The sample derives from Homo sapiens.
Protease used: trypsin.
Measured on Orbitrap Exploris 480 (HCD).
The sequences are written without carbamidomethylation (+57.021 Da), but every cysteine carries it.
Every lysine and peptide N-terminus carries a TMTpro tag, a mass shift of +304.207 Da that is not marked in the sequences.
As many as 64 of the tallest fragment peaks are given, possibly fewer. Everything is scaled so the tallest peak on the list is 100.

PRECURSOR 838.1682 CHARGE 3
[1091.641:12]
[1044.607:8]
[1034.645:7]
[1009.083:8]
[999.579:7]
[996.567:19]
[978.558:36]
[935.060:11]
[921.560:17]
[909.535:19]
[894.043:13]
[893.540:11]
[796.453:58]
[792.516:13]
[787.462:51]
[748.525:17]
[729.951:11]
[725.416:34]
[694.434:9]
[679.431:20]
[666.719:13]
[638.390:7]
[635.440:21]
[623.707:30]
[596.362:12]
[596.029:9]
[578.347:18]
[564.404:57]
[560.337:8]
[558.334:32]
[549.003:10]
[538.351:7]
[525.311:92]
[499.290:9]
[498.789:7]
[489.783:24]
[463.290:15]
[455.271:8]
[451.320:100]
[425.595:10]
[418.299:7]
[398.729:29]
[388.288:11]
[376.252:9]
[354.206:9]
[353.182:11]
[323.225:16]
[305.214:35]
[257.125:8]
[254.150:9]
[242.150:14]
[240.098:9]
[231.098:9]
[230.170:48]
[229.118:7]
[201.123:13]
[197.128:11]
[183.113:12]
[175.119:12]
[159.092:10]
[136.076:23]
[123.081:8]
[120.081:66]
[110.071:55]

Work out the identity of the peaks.
451.320,y1 +K
564.404,y2 +L
679.431,y3 +D
792.516,y4 +L
921.560,y5 +E
1034.645,y6 +I
578.347,b3 +TAT
725.416,b4 +F
796.453,b5 +A
909.535,b6 +I
996.567,b7 +S
560.337,b3-H2O
978.558,b7-H2O
1091.641,b8-H2O
120.081,immonium F
305.214,intact tag

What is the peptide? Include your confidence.
TATFAISILQQIELDLK (99%)